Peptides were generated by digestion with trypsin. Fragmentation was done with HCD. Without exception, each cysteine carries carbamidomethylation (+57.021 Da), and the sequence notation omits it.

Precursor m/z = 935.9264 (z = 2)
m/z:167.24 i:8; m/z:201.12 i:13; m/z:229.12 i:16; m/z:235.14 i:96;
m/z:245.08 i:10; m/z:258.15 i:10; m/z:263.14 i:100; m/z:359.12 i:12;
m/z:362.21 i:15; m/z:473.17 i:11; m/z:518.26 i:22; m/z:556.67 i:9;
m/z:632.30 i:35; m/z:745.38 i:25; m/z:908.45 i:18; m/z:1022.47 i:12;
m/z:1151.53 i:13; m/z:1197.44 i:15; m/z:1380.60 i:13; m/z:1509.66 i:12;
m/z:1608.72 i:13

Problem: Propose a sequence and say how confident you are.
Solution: {"YVVENDENYINNEQK": "firm"}

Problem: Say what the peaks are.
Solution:
201.12 internal VE-CO
229.12 internal VE
235.14 a2
258.15 y2-NH3
263.14 b2
359.12 internal END
362.21 b3
518.26 y4
632.30 y5
745.38 y6
908.45 y7
1022.47 y8
1151.53 y9
1380.60 y11
1509.66 y12
1608.72 y13

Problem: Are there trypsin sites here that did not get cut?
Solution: It has none.

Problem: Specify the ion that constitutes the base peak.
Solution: That peak, m/z 263.14, is b2: the first 2 residues (YV), charge 1+.